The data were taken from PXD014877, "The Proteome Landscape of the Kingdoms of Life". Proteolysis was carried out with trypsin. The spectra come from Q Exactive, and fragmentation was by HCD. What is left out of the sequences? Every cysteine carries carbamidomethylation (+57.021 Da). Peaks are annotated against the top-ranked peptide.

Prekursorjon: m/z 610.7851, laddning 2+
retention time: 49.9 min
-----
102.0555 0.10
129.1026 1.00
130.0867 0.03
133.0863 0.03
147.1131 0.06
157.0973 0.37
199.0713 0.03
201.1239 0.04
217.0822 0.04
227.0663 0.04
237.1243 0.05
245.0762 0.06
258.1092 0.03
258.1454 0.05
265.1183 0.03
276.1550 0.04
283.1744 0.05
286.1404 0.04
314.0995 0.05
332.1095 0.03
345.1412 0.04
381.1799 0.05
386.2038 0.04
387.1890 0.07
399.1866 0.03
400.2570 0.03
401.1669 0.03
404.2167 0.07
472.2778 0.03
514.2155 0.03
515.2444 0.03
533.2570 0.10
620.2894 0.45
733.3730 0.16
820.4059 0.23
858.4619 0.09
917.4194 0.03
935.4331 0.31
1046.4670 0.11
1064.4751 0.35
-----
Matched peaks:
y1 +K 147.1131
y2 +E 276.1550
y3 +Q 404.2167
y4 +E 533.2570
y5 +S 620.2894
y6 +L 733.3730
y7 +S 820.4059
y8 +D 935.4331
y9 +E 1064.4751
b2 +GV 157.0973
b3 +E 286.1404
b4 +D 401.1669
y1-NH3 130.0867
y3-H2O 386.2038
y3-NH3 387.1890
y4-H2O 515.2444
y8-H2O 917.4194
y9-H2O 1046.4670
a2 129.1026
a3 258.1454
internal SE-H2O 199.0713
internal SL 201.1239
internal SE 217.0822
internal ED-H2O 227.0663
internal ED 245.0762
internal EQ 258.1092
internal EDS-H2O 314.0995
internal EDS 332.1095
internal SEQ 345.1412
imm. E 102.0555
Ranked matches: {"GVEDSLSEQEK": "99%"}
Mods: none
Formula: C49H81N13O23
Calculated monoisotopic mass: 1219.5568 Da
Precursor error: -1.0 ppm
Intensity explained: 91%
Bond coverage: 9 of 10
Observed mass: 1219.556 Da